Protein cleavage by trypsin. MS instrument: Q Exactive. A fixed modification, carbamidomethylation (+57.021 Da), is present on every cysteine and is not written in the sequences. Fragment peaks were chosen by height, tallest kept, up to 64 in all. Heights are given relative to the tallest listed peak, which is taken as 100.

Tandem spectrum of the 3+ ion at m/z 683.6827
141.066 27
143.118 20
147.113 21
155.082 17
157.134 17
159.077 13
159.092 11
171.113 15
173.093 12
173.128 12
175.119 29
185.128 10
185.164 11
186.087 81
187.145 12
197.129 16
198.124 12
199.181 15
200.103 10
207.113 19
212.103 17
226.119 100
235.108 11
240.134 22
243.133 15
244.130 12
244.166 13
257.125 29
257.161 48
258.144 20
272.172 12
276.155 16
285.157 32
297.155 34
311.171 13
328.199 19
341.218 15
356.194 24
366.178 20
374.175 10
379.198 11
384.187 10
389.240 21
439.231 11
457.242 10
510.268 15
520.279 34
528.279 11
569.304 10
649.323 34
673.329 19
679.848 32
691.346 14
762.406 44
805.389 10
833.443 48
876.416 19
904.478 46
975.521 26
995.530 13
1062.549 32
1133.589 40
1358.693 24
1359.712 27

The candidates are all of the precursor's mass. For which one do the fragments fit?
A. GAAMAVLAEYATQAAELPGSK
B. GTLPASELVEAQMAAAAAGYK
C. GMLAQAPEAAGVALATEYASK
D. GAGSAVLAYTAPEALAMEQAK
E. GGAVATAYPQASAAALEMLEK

It is E, GGAVATAYPQASAAALEMLEK. Matched b and y ions per candidate: 2 for A, 3 for B, 1 for C, 2 for D and 19 for E.

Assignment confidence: 0.99
Explained peaks:
147.11  y1
276.16  y2
389.24  y3
520.28  y4
649.32  y5
762.41  y6
833.44  y7
904.48  y8
975.52  y9
1062.55  y10
1133.59  y11
1358.69  y13
679.85  y13(2+)
186.09  b3
285.16  b4
356.19  b5
457.24  b6
528.28  b7
691.35  b8
258.14  y2-H2O
439.23  b6-H2O
510.27  b7-H2O
673.33  b8-H2O
257.16  a4
328.20  a5
141.07  int AS-H2O
143.12  int AV-CO
155.08  int AT-H2O
157.13  int AL-CO
159.08  int AS
171.11  int AV
173.09  int AT
185.13  int AL
198.12  int PQ-CO
200.10  int QA
207.11  int AY-CO
226.12  int PQ
235.11  int AY
243.13  int LE
244.13  int ATA
297.16  int PQA
374.18  int LEM
384.19  int PQAS